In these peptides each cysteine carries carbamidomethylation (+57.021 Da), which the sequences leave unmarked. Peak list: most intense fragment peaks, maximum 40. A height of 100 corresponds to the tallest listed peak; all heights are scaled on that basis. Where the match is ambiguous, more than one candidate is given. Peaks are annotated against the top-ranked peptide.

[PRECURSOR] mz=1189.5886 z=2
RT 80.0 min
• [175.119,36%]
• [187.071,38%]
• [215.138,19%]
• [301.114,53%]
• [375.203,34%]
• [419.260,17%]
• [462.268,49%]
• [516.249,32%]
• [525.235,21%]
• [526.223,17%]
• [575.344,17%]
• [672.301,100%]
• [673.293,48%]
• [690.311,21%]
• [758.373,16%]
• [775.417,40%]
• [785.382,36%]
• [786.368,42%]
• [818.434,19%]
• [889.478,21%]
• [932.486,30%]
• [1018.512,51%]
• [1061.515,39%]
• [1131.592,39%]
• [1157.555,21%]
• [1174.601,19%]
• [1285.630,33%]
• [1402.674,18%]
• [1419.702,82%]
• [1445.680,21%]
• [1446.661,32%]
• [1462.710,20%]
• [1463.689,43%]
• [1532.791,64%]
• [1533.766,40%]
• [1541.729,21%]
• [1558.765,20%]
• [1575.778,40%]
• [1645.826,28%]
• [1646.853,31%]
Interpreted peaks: {"int(GE)": 187.07, "a2+": 215.14, "int(GEN)": 301.11, "int(NFL)": 375.20, "y4+": 462.27, "b5-H2O+": 525.24, "b5-NH3+": 526.22, "y5+": 575.34, "b6-H2O+": 672.30, "b6-NH3+": 673.29, "b6+": 690.31, "b7-H2O+": 785.38, "b7-NH3+": 786.37, "y8+": 818.43, "y9+": 932.49, "y10+": 1061.52, "y11+": 1174.60, "y12-NH3+": 1285.63, "y13-NH3+": 1445.68, "y13+": 1462.71, "y14-NH3+": 1558.77, "y14+": 1575.78}
Sequences that fit: {"EIGENFLLCQIENGGELGSK(carb)K": "35%"}

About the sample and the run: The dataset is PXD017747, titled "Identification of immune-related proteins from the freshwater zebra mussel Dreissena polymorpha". The sample was sourced from Dreissena polymorpha. Peptides were generated by digestion with trypsin. Which instrument? Q Exactive HF.